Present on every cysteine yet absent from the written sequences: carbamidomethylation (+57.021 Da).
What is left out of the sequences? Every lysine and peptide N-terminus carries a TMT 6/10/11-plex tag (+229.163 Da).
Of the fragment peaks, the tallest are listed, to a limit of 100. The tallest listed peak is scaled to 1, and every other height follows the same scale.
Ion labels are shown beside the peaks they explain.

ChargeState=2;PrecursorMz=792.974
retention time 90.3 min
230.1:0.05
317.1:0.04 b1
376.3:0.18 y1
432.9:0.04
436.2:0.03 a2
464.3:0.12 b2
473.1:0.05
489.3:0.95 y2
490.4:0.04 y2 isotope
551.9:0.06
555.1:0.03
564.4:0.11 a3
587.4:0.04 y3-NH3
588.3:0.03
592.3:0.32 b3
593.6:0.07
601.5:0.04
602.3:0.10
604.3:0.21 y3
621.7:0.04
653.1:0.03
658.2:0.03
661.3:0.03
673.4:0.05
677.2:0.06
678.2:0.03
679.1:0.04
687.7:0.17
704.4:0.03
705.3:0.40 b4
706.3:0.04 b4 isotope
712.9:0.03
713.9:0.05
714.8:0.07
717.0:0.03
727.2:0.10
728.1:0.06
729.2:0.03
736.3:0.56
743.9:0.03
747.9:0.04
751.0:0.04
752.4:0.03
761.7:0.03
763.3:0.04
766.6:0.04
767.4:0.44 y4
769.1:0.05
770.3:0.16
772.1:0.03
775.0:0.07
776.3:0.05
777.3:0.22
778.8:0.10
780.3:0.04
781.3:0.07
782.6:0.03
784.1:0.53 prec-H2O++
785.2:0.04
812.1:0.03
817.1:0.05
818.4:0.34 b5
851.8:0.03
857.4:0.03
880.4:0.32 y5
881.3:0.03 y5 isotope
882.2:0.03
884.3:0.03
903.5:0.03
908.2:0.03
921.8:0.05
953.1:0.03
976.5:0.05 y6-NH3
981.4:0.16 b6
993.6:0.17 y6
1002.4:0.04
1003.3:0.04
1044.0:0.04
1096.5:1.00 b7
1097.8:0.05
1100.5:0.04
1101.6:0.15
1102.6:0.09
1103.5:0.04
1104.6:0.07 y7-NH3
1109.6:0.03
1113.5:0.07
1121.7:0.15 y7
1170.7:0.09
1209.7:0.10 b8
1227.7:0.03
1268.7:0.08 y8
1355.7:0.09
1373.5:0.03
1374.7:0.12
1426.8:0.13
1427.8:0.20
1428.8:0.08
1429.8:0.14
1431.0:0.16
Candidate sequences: {"SFQLLYDLK": "99%"}
Mods: only the fixed ones
Formula: C70[13C]8H123N13[15N]2O19
Bond coverage: 8 of 8
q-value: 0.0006
Protein match: C-1-tetrahydrofolate synthase, cytoplasmic (Mthfd1, Q922D8)
Taxon: Mus musculus
Neutral mass: 1583.933 Da
Specificity: one end was not made by the enzyme
Order not shown by the fragments: none

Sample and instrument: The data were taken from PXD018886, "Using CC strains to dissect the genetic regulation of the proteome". The sample was taken from Mus musculus. Liver lysed in urea/EPPS, reduced, alkylated, Lys-C/trypsin digested, TMT11plex labelled with pooled reference channel, basic pH reversed-phase fractionation (12 of 24 fractions), nanoLC on Accucore C18, Orbitrap Fusion Lumos SPS-MS3. Conditions of this sample: material: liver; strain: Collaborative Cross inbred strains (mixed); mixed: 10 Collaborative Cross mice of both sexes plus pooled reference channel. Proteins were cut into peptides with trypsin. MS/MS on Orbitrap Fusion Lumos, fragmentation by CID. Fragment m/z values are accurate only to about 0.5.